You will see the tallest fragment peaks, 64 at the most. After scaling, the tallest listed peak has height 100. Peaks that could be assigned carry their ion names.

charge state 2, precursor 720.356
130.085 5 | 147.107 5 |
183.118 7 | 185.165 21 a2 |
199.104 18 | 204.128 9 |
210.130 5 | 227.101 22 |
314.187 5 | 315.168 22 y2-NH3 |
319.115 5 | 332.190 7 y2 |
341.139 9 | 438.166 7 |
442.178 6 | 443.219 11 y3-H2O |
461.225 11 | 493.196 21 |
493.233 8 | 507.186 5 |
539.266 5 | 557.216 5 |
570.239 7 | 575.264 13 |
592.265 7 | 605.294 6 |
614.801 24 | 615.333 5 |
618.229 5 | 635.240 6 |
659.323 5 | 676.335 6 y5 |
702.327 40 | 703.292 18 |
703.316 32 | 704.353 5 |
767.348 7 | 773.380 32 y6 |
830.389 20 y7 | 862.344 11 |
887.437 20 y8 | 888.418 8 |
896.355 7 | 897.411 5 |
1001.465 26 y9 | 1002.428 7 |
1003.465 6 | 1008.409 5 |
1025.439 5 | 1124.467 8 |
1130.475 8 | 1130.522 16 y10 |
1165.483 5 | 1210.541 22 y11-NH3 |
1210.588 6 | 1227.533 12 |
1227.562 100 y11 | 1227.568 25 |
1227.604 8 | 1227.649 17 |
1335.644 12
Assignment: LVPENGGPTNEQK(+57.02)
Estimated confidence: 25%
Other contenders: LVPENGGPTNE(+57.02)QK (5%); other (70%)
Too few site-determining ions to place the modification firmly.

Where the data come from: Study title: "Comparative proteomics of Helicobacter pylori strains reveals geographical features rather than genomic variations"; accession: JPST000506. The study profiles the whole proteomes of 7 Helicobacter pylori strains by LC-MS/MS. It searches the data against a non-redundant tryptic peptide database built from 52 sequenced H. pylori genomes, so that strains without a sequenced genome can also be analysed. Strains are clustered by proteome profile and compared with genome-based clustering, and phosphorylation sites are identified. The sample: organism: Helicobacter pylori. Protease: trypsin.